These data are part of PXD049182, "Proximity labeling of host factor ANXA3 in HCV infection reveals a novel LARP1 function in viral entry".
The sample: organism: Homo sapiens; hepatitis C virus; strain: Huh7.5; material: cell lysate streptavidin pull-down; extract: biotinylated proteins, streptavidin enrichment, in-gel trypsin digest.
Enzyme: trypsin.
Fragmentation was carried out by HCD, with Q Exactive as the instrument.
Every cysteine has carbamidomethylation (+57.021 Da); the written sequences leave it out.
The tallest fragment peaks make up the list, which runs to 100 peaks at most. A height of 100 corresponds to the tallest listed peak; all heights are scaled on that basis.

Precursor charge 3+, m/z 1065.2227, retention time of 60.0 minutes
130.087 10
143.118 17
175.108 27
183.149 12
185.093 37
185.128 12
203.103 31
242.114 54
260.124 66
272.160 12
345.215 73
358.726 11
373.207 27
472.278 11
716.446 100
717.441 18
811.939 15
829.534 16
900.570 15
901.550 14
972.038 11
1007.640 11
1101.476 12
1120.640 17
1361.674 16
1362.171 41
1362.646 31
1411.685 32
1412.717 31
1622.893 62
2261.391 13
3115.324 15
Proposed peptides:
#1 TTGIVMDSGDGVTHTVPIYEGYALPHAILR(+10.01) (prob. 0.90)
Modified residues: a heavy SILAC label on R30 | Molecular formula: C136[13C]6H223N33[15N]4O44S | Monoisotopic mass: 3192.6153 Da | Mass error: +9.7 ppm | Cleavages seen: 10 of 29
Fragment assignments: {"175.108": "a2", "185.093": "b2-H2O", "185.128": "y1", "203.103": "b2", "242.114": "b3-H2O", "260.124": "b3", "272.160": "internal TGI", "345.215": "a4", "358.726": "y6++", "373.207": "b4", "472.278": "b5", "716.446": "y6", "811.939": "y14++", "829.534": "y7", "900.570": "y8", "972.038": "y17-NH3++", "1120.640": "y10", "1361.674": "y25++", "1362.171": "y25++ iso1", "1622.893": "y14"}